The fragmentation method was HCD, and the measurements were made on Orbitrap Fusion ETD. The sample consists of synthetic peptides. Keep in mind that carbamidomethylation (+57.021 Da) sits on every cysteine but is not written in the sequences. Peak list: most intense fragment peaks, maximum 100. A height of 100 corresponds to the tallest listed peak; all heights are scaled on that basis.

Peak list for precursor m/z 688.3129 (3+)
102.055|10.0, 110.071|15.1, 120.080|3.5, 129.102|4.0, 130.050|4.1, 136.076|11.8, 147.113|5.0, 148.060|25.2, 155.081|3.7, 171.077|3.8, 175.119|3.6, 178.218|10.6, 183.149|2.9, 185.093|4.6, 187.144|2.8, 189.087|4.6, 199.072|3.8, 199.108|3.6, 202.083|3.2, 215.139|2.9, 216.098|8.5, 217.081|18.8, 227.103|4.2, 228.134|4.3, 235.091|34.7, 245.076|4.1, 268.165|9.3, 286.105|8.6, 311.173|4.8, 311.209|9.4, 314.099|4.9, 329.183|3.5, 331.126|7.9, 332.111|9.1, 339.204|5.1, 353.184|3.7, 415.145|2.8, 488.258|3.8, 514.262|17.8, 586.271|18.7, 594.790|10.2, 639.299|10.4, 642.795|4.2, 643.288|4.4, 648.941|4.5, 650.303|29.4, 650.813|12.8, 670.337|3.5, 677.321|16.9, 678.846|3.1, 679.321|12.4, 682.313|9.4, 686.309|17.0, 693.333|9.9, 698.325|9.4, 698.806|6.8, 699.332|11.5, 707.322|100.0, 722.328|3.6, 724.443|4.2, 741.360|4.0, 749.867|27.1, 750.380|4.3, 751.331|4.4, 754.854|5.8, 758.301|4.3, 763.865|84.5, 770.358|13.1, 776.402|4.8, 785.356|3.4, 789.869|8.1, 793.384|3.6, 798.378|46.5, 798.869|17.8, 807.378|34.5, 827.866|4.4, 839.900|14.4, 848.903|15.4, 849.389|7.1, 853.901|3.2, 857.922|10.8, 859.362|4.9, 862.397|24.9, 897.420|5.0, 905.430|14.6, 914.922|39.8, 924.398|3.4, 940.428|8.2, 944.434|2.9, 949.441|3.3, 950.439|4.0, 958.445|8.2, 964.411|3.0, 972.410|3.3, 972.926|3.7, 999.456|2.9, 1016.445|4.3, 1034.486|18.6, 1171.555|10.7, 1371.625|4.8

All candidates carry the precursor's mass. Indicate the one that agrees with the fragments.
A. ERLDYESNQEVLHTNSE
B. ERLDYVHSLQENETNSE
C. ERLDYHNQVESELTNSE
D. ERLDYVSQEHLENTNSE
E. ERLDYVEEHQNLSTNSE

E, that is, ERLDYVEEHQNLSTNSE. Matches (b and y ions) = 9 for A, 9 for B, 11 for C, 10 for D and 16 for E.

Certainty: very strong
Assignments: 148.060 y1 +E, 235.091 y2 +S, 650.303 y6, 514.262 b4, 677.321 b5 +Y, 776.402 b6 +V, 905.430 b7 +E, 1034.486 b8 +E, 1171.555 b9 +H, 586.271 b9++, 707.322 b11++ +QN, 763.865 b12++ +L, 807.378 b13++ +S, 857.922 b14++ +T, 914.922 b15++ +N, 958.445 b16++ +S, 130.050 y1-H2O, 217.081 y2-H2O, 331.126 y3-H2O, 332.111 y3-NH3, 1016.445 b8-H2O, 698.325 b11-H2O++, 698.806 b11-NH3++, 754.854 b12-H2O++, 798.378 b13-H2O++, 798.869 b13-NH3++, 848.903 b14-H2O++, 849.389 b14-NH3++, 949.441 b16-H2O++, 102.055 a1, 682.313 p-H2O+++, 171.077 int. ST-H2O, 189.087 int. ST, 202.083 int. NS, 216.098 int. TN, 228.134 int. NL, 110.071 H immonium, 136.076 Y immonium